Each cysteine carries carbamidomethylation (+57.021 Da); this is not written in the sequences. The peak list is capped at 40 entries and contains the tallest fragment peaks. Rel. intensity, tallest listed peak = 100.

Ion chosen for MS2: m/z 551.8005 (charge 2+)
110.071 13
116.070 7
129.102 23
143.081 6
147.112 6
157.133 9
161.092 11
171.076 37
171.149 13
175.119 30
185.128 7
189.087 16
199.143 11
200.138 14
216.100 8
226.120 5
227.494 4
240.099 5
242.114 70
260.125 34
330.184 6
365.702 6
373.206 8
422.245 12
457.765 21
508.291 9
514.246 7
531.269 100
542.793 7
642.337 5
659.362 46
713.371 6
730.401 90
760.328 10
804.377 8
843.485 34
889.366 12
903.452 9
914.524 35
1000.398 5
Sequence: STALAKPQMR, 90%
Mods: none
Molecular formula: C46H83N15O14S
Precursor mass error: -9.1 ppm
Explained intensity: 82%
Backbone bonds with an ion: 7 of 9
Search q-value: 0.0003
Protein match: Cytochrome c oxidase subunit 6C (COX6C, P04038)
Organism: Bos taurus
Residues the ladder does not order: P7-M9
Fragment matches: internal-AL-CO 157.133 | a2 161.092 | b2-H2O 171.076 | y1 175.119 | internal-AL 185.128 | b2 189.087 | internal-AK 200.138 | internal-PQ 226.120 | b3-H2O 242.114 | b3 260.125 | y5^2 330.184 | y6^2 365.702 | b4 373.206 | y7^2 422.245 | y8^2 457.765 | y9^2 508.291 | y4-NH3 514.246 | y4 531.269 | precursor-H2O^2 542.793 | y5-NH3 642.337 | y5 659.362 | y6-NH3 713.371 | y6 730.401 | y7 843.485 | y8 914.524

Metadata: The specimen is from Bos taurus. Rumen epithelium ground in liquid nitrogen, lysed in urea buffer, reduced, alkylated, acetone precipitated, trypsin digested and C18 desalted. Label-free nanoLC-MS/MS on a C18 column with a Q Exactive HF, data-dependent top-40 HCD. Sample details: strain: Holstein; material: rumen epithelium. Digestion enzyme: trypsin. Instrument: Q Exactive HF; fragmentation: HCD.